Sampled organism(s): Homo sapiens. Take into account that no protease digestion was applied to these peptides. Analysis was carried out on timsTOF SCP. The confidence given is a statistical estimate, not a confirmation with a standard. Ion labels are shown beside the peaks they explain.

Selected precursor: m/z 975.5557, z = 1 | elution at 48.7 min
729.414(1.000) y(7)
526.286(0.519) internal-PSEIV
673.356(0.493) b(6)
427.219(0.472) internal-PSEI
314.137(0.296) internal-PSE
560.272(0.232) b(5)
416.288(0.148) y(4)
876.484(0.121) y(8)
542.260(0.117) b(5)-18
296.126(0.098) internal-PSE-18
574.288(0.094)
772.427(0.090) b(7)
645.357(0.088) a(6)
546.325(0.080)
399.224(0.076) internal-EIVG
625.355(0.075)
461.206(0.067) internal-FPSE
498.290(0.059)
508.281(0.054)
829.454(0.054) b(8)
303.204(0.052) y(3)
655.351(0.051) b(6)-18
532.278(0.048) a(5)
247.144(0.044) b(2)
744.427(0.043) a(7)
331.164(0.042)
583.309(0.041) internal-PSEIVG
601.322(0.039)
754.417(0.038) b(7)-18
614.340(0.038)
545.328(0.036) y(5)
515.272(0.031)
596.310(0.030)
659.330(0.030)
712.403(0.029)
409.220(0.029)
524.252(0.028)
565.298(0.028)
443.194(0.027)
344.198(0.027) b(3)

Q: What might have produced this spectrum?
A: VFPSEIVGK
Est. probability: 0.99

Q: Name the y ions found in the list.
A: y3, y4, y5, y7 and y8.

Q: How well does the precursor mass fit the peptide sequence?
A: Theory gives m/z 975.5510; the error is then +4.9 ppm.

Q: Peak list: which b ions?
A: b2, b3, b5, b6, b7 and b8.

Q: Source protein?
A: Small ribosomal subunit protein eS7 (RPS7, P62081), residues 134 to 142.